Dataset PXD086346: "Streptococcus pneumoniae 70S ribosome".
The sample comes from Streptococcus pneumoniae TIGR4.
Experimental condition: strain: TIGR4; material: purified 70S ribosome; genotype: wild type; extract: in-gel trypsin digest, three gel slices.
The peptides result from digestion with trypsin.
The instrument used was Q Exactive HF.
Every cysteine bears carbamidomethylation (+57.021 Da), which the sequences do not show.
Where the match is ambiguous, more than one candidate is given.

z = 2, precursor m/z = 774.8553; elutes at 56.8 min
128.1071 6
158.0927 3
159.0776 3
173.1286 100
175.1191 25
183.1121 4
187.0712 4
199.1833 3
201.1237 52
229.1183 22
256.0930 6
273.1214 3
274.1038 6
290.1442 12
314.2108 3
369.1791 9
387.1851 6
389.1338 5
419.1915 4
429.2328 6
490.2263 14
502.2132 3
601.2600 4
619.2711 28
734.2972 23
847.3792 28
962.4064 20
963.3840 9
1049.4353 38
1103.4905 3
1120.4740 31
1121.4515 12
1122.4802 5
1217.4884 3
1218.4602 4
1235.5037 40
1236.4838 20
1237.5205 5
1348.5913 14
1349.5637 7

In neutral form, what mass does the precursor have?
M = (m/z − 1.00728) × 2 = 1547.696 Da.

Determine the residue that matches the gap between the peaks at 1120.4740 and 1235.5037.
The gap equals 115.0297 and corresponds to aspartate (D), which has a residue mass of 115.0269.

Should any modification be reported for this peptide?
No, there is none to report.

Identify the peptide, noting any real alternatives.
1. SIIDASDIDEAEDR | 0.99

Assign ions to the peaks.
173.1286 (a2), 201.1237 (b2), 1235.5037 (y11), 1049.4353 (y9), 1120.4740 (y10), 619.2711 (y5), 847.3792 (y7), 175.1191 (y1), 734.2972 (y6), 229.1183 (internal ID), 962.4064 (y8), 1348.5913 (y12), 490.2263 (y4), 290.1442 (y2), 256.0930 (internal DAS-H2O), 274.1038 (internal DAS), 429.2328 (b4), 387.1851 (internal IDAS), 389.1338 (internal DASD), 1218.4602 (y11-NH3), 187.0712 (internal DA), 601.2600 (y5-H2O), 419.1915 (y3), 183.1121 (b2-H2O), 1217.4884 (y11-H2O), 159.0776 (internal AS), 273.1214 (y2-NH3), 314.2108 (b3), 158.0927 (y1-NH3)